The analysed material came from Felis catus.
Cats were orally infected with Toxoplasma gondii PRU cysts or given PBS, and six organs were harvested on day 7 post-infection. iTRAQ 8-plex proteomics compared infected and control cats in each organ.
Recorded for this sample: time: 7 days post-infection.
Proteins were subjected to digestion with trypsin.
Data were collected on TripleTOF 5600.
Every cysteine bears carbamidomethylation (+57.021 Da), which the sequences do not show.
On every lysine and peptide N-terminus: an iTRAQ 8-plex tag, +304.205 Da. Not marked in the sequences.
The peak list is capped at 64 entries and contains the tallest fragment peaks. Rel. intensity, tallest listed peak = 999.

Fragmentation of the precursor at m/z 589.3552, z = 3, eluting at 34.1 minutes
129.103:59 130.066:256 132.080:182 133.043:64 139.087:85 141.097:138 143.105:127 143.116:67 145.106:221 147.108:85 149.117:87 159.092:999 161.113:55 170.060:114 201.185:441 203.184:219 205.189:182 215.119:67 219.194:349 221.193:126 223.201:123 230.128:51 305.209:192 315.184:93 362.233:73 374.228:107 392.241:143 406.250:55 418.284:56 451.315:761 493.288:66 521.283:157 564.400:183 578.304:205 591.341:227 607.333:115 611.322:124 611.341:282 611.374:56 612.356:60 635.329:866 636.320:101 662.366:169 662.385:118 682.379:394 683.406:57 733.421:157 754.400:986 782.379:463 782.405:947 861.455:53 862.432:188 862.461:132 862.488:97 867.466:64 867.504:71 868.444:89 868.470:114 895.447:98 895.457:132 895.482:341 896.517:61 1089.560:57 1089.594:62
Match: TGQAAELGGLLK
Reliability: 90%
Close rivals: -
Chemical formula: C64[13C]14H136N20[15N]2O23; Theoretical neutral mass: 1765.0559 Da; Precursor error: -6.9 ppm; Share of listed intensity explained: 13%; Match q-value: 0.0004; From protein: PCI domain-containing protein (PSMD11, A0ABI7XZ17); Organism: Felis catus; Neutral mass: 1765.044 Da; Order not fixed by the main ion series: T1-Q3, L7-G9
Peaks accounted for:
| m/z | ion |
|---|---|
| 451.315 | y1 |
| 591.341 | b3 |
| 564.400 | y2 |
| 733.421 | b5 |
| 862.461 | b6 |
| 662.385 | b4 |
| 1089.594 | b9 |